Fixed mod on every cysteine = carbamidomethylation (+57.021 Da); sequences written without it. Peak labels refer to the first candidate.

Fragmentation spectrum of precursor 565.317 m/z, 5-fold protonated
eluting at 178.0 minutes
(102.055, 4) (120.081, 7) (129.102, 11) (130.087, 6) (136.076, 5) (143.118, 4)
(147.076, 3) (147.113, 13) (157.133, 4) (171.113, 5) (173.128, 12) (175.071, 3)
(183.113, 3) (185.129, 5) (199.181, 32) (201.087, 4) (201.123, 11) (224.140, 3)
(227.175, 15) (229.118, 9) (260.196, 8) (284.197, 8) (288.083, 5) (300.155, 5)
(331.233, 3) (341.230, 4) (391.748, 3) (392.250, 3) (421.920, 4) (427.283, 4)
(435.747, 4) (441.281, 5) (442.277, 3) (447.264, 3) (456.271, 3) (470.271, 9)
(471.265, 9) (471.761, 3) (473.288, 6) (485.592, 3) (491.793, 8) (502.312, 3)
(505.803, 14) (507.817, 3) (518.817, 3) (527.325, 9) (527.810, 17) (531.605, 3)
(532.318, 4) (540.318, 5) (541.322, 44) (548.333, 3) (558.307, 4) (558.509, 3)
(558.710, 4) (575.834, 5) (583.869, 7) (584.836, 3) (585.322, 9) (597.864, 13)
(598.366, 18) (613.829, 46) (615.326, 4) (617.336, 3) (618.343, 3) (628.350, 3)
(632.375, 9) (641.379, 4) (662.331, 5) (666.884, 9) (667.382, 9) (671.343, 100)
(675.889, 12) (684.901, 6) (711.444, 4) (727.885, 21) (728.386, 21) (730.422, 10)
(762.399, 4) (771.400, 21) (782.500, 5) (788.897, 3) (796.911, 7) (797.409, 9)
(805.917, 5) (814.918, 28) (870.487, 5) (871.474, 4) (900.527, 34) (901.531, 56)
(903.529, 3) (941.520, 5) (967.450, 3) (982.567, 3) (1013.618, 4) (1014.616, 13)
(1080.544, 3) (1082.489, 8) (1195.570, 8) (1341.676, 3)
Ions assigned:
102.06 → immonium E
129.10 → y1-H2O
130.09 → y1-NH3
136.08 → immonium Y
143.12 → AV-CO internal
147.08 → SS-CO internal
147.11 → y1
157.13 → AI-CO internal
171.11 → AV internal
173.13 → LS-CO internal
175.07 → SS internal
183.11 → LS-H2O internal
185.13 → AI internal
201.09 → EA internal
201.12 → LS internal
229.12 → VE internal
260.20 → y2
284.20 → LAV internal
288.08 → DGD internal
300.16 → AVE internal
331.23 → y3
341.23 → b3
391.75 → b7++
435.75 → y7++
441.28 → b8++
442.28 → a4
470.27 → b4
471.27 → y8++
485.59 → y13+++
505.80 → b9++
527.81 → y9++
532.32 → b10-H2O++
541.32 → b10++
585.32 → y10++
597.86 → b11++
598.37 → b5
613.83 → y11++
632.38 → b12-H2O++
641.38 → b12++
662.33 → y12-H2O++
671.34 → y12++
675.89 → b13-H2O++
684.90 → b13++
711.44 → b6
727.89 → y13++
728.39 → y13++ M+1
762.40 → y14-H2O++
771.40 → y14++
805.92 → y15-H2O++
814.92 → y15++
870.49 → y7
941.52 → y8
1341.68 → y12
Hits:
1. RAIEKLAVEALSSLDGDLAGRYYALK - 0.99
Mods: none | Chemical formula: C126H208N34O39 | Protein: Creatine kinase B-type (CKB, P12277) | Taxon: Homo sapiens | Order taken from the database: R1-I3, G20-Y23

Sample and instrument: The sample was sourced from Homo sapiens. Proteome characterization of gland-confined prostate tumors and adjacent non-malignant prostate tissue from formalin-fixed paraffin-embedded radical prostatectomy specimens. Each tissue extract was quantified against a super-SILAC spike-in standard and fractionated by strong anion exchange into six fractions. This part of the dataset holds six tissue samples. Recorded for this sample: material: FFPE prostate tissue; extract: whole cell protein extract; method: super-SILAC spike-in, SAX fractionation, Q Exactive. The proteins underwent trypsin digestion. The data were collected using HCD fragmentation.